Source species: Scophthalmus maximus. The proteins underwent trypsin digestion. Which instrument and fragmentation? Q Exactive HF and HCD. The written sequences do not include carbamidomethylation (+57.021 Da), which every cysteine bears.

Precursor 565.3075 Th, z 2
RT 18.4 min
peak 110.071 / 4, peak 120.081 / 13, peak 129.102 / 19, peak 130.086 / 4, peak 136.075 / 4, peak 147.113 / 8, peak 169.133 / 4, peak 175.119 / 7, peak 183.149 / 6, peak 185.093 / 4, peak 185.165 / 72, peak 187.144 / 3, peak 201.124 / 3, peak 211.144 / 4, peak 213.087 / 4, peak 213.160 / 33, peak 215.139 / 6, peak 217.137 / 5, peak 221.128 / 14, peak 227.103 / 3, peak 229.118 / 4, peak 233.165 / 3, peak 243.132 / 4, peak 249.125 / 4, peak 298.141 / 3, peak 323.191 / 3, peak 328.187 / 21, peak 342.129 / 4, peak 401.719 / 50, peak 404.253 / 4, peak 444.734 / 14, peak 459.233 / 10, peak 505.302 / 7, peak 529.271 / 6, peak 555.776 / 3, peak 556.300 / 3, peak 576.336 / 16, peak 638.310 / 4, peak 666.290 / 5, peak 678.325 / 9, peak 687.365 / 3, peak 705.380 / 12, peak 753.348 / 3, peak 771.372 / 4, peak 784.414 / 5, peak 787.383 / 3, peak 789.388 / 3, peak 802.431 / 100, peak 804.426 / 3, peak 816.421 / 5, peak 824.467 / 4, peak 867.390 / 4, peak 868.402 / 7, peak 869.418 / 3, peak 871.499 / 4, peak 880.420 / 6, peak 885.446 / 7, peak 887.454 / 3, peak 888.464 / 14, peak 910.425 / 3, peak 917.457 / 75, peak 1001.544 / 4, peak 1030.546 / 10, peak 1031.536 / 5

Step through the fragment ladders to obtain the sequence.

For precursor m/z 565.3075 and charge 2+: neutral mass 1128.600 Da.

y ladder, read from the C-terminal end, beginning with water plus a proton (19.018):
y1 147.113: +128.095 = K
y? 404.253: +257.140 = tentatively E + K, or R + T, order unknown
y? 505.302: +101.049 = T
y? 576.336: +71.034 = A
y? 705.380: +129.044 = E
y? 802.431: +97.051 = P
y? 917.457: +115.026 = D
y? 1030.546: +113.089 = L/I
Beyond the last y ion, up to the whole peptide (MH+): 99.06 = V

b series | from N-terminus | start H+ (1.007):
b2 213.160: +212.153 = tentatively L/I + V, order unknown
b3 328.187: +115.027 = D

These steps get as far as VLDPEAT<257.140>K, leaving the gaps open. Read L as L or I.

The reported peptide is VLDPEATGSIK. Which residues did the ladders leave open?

257.140 Da is GSI, whose residues add up to 257.138.
Whole peptide: calculated 1128.603 Da, measured 1128.600.

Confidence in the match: very strong, 99%
Peak identities:
147.113,y1 +K
404.253,y4 +GSI
505.302,y5 +T
576.336,y6 +A
705.380,y7 +E
802.431,y8 +P
401.719,y8²⁺
917.457,y9 +D
459.233,y9²⁺
1030.546,y10 +L
213.160,b2 +VL
328.187,b3 +D
129.102,y1-H2O
130.086,y1-NH3
687.365,y7-H2O
784.414,y8-H2O
185.165,a2
556.300,precursor-H2O²⁺
185.093,int(DP-CO)
201.124,int(SI)
213.087,int(DP)
227.103,int(PE)
229.118,int(LD)
298.141,int(PEA)
342.129,int(DPE)